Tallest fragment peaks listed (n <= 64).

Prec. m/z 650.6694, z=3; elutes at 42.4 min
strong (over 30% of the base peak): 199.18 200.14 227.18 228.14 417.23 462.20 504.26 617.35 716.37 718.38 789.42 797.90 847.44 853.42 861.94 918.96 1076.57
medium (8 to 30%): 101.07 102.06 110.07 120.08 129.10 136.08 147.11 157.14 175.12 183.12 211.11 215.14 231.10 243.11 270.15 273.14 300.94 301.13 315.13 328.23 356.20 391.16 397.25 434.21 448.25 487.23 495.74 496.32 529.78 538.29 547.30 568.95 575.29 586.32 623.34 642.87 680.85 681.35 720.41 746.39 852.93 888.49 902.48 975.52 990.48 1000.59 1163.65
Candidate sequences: {"LNQYADREITELSGGQR": "99%"}
Theoretical neutral mass: 1948.9603 Da; Mass error: +13.4 ppm; Intensity explained: 54%; Bond coverage: 13 of 16; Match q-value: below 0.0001; Neutral mass: 1948.986 Da; Order not shown by the fragments: R7-E8, G14-Q16
Assignments:
mz,ion
175.12,y1
417.23,y4
504.26,y5
617.35,y6
746.39,y7
847.44,y8
623.34,y11 2+
680.85,y12 2+
716.37,y13 2+
797.90,y14 2+
861.94,y15 2+
918.96,y16 2+
228.14,b2
356.20,b3
990.48,b8
495.74,b8 2+
487.23,y5-NH3
852.93,y15-H2O 2+
853.42,y15-NH3 2+
211.11,b2-NH3
200.14,a2
215.14,internal IT
231.10,internal TE
243.11,internal NQ
101.07,immonium Q
102.06,immonium E
136.08,immonium Y

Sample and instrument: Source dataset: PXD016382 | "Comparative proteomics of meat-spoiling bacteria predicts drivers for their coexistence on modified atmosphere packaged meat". Sample conditions: material: bacterial cells; medium: meat simulation medium; time: exponential growth phase. Proteins were digested with trypsin. Which instrument and fragmentation? Q Exactive HF-X and HCD.